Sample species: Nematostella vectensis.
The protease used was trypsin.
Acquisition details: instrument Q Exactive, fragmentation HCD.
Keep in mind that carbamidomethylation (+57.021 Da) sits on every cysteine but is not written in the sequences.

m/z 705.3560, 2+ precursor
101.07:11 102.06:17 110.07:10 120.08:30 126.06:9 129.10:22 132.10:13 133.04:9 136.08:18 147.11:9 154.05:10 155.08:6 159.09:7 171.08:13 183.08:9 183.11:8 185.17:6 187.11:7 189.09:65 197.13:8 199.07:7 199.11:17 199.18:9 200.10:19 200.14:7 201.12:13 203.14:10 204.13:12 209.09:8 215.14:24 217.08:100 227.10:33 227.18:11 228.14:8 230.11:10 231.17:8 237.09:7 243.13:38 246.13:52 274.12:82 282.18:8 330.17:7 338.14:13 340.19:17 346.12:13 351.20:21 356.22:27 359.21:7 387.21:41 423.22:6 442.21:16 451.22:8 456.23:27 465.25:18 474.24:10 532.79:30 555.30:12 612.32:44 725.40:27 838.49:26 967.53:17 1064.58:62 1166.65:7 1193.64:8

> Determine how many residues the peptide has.
12 residues long.

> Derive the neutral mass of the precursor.
M = (m/z − 1.00728) × 2 = 1408.697 Da.

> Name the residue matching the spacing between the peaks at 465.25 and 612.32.
A residue mass of 147.07, that of phenylalanine (F), matches the observed gap of 147.07.

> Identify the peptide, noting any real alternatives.
SEEPELIFNFGK
Chance of being right: 0.99

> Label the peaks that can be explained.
{"102.06": "imm. E", "120.08": "imm. F", "129.10": "y1-18", "147.11": "y1", "187.11": "y2-17", "189.09": "a2", "199.07": "b2-18", "199.11": "int(EP-28)", "199.18": "int(LI-28)", "204.13": "y2", "209.09": "int(EP-18)", "215.14": "int(EL-28)", "217.08": "b2", "227.10": "int(EP)", "227.18": "int(LI)", "243.13": "int(EL)", "340.19": "int(PEL)", "346.12": "b3", "351.20": "y3", "356.22": "int(ELI)", "465.25": "y4", "532.79": "y9(2+)", "612.32": "y5", "725.40": "y6", "838.49": "y7", "967.53": "y8", "1064.58": "y9", "1193.64": "y10"}

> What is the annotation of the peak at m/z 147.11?
The peak at m/z 147.11 is y1: the last residue (K), charge 1+.

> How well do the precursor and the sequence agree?
From the calculated m/z, 705.3510, an error of +7.1 ppm follows.

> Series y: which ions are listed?
y1, y2, y3, y4, y5, y6, y7, y8, y9 and y10.